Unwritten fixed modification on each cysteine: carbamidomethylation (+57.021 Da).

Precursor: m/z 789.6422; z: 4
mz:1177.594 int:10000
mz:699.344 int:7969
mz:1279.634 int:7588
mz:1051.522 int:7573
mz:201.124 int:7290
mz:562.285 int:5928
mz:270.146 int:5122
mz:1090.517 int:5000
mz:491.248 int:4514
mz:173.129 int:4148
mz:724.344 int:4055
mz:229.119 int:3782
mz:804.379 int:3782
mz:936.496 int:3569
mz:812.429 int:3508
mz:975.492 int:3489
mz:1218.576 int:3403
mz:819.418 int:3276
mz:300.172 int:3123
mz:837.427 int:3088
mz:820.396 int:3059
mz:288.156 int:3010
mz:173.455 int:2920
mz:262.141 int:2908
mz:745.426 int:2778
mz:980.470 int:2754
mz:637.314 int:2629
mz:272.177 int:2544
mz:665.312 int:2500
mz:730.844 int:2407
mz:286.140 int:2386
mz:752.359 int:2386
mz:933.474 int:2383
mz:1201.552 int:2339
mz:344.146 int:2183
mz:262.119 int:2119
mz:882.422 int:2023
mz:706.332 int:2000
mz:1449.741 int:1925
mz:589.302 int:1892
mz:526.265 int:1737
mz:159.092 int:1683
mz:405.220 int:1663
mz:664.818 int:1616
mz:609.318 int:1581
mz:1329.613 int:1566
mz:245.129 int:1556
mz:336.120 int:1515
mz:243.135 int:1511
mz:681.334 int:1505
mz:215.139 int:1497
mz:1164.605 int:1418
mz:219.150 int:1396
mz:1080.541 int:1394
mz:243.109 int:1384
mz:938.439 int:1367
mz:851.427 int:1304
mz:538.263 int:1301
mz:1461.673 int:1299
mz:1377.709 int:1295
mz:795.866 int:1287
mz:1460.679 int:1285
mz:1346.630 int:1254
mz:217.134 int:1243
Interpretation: LWEAHSIVDLDLGVFNQQDYLHATQDK
How sure: 99%
Elemental formula: C142H211N37O45
Calculated mass: 3154.5360 Da
Error: +1.2 ppm
Intensity explained: 71%
Bonds covered: 21 of 26
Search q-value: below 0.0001
Species: Fusobacterium nucleatum
Precursor neutral mass: 3154.540 Da
Ion assignments: immonium W 159.092; SI-CO internal 173.129; SI internal 201.124; DL internal 229.119; NQ internal 243.109; FN internal 262.119; y2 262.141; a2 272.177; DLG internal 286.140; b2 300.172; DLD internal 344.146; y4 491.248; b9^2 526.265; y5 562.285; a5 609.318; b5 637.314; y11-H2O^2 664.818; y11-NH3^2 665.312; y6-H2O 681.334; y6 699.344; b6-H2O 706.332; b6 724.344; y12^2 730.844; y13-NH3^2 795.866; y13^2 804.379; y7 812.429; b7-H2O 819.418; b7 837.427; y15^2 882.422; b8 936.496; y8 975.492; b9 1051.522; y9 1090.517; b10 1164.605; y10-NH3 1201.552; y10 1218.576; b11 1279.634; y11-NH3 1329.613; y11 1346.630; b13 1449.741; y12 1460.679; y12 13C 1461.673

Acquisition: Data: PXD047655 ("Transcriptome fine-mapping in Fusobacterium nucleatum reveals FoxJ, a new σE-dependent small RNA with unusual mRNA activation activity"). The sample derives from Fusobacterium nucleatum subsp. nucleatum ATCC 23726. Sample conditions: strain: ATCC 23726; material: cells; genome: NZ_CP028109.1. Enzymatic digestion was performed using trypsin. The instrument was Orbitrap Fusion, and the fragmentation method was HCD.